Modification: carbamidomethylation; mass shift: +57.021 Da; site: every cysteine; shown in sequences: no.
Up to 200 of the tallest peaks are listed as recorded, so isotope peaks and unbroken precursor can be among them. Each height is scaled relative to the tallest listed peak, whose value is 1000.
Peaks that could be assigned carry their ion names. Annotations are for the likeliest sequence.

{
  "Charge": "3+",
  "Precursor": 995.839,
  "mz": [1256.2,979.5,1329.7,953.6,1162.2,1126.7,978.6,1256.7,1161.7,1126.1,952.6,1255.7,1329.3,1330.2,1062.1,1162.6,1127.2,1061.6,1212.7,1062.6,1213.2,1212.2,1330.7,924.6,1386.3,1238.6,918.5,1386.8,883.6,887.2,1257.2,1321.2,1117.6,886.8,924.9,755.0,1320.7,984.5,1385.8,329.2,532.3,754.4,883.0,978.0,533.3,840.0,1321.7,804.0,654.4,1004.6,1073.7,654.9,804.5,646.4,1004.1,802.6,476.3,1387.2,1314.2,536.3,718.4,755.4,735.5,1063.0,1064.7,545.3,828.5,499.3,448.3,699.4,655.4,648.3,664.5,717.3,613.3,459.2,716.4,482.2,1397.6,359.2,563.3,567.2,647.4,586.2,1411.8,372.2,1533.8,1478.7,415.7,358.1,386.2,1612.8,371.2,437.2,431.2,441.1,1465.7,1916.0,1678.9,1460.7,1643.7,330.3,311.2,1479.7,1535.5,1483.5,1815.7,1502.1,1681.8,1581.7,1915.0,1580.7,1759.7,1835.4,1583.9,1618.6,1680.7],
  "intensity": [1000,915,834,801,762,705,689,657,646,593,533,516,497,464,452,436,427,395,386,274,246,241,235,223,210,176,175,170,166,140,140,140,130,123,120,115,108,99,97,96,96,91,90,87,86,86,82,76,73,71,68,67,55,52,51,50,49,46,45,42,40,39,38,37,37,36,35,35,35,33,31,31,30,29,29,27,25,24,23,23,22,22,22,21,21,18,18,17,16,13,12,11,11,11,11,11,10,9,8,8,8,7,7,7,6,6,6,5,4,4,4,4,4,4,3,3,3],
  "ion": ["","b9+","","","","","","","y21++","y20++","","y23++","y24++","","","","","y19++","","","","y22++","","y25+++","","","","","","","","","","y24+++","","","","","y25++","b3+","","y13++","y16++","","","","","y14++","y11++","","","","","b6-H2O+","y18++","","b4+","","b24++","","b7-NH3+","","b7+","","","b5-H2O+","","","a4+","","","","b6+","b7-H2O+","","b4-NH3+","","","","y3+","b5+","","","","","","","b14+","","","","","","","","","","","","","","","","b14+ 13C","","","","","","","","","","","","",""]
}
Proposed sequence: SQIFSTAEDNQSAVTVHVLQGERELAR
Conf.: 99%
Runners-up: none found
Modifications: none; Monoisotopic mass: 2984.4952 Da; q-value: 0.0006; Taxon: Acidithiobacillus caldus; Measured neutral mass: 2984.495 Da; Order not fixed by the main ion series: S1-Q2, N10-Q11, S12-A13, T15-V16, H17-E24, L25-R27

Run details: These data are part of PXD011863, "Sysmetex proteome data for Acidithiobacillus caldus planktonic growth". Species: Acidithiobacillus caldus. Part of a biomining project studying planktonic and mineral-attached (biofilm) cells of acidophilic bacteria during chalcopyrite bioleaching, alone or in combinations and inoculation orders. This dataset holds proteomes of planktonic Acidithiobacillus caldus cells. Conditions of this sample: material: planktonic cells. Proteolysis was carried out with trypsin. Spectra were acquired on LTQ Orbitrap Elite. The fragment scans are low resolution (about ±0.5 m/z).